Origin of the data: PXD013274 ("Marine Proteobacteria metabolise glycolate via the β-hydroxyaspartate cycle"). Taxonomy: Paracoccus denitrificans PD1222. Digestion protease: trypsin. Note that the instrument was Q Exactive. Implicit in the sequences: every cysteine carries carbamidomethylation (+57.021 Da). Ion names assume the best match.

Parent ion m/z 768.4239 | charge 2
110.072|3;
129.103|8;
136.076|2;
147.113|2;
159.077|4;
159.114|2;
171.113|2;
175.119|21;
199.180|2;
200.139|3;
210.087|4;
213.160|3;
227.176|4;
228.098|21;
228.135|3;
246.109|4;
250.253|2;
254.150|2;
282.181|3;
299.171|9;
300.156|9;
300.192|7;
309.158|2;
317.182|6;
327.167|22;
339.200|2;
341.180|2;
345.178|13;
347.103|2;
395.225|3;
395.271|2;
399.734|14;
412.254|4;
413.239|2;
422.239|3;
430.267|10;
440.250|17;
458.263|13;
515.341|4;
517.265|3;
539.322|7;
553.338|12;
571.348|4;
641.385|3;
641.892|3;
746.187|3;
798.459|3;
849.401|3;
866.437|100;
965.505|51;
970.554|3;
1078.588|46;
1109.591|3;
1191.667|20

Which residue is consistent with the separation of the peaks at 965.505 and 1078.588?
The distance between the peaks is 113.083, which fits the residue mass of leucine or isoleucine (L/I), 113.084.

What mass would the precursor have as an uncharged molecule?
Take the m/z, subtract 1.00728, multiply what remains by 2, and you get 1534.833 Da.

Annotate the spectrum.
y1 +R = 175.119 | y7 = 866.437 | y8 +V = 965.505 | y9 +I = 1078.588 | y10 +L = 1191.667 | b2 +GT = 159.077 | b3 +S = 246.109 | b4 +V = 345.178 | b5 +L = 458.263 | b6 +I = 571.348 | y7-NH3 = 849.401 | b3-H2O = 228.098 | b4-H2O = 327.167 | b5-H2O = 440.250 | b6-H2O = 553.338 | a4 = 317.182 | a5 = 430.267 | int LI-CO = 199.180 | int VL = 213.160 | int LI = 227.176 | int SVL-H2O = 282.181 | int SVL = 300.192 | imm. Y = 136.076

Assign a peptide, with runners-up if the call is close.
GTSVLIVPSSEYKR
Confidence: 99%

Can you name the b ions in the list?
b2, b3, b4, b5 and b6.

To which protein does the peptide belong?
DEAD/DEAH box helicase domain protein (Pden_4366, A1BA86), residues 350 to 363.

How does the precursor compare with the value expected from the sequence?
Compared with the calculated m/z (768.4250), the error amounts to -1.5 ppm.

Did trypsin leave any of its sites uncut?
1, C-terminal to K13.